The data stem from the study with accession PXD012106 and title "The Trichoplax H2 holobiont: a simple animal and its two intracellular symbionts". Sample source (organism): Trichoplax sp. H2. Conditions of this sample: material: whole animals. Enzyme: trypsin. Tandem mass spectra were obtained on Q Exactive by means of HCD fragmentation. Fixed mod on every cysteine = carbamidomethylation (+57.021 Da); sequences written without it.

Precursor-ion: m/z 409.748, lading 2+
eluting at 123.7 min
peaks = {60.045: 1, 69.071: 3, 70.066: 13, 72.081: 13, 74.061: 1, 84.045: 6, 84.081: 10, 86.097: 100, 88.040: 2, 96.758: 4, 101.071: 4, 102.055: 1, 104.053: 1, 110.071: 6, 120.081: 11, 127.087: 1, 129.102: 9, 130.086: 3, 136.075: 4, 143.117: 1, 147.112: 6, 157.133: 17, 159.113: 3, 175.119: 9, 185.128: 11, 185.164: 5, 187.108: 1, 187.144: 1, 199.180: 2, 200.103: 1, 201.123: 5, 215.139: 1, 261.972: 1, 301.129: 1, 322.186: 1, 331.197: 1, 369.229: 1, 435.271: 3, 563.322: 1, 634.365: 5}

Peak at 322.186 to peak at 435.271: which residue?
Gap: 113.085 | Match: leucine or isoleucine (L/I) | Residue mass: 113.084

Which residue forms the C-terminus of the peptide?
R, arginine.

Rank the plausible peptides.
IAAQLFR
Conf.: probable, 95%

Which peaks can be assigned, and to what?
84.045: Q-NH3 immonium, 86.097: L/I immonium, 101.071: Q immonium, 120.081: F immonium, 157.133: a_2, 175.119: y_1, 185.128: b_2, 200.103: internal-AQ, 322.186: y_2, 435.271: y_3, 634.365: y_5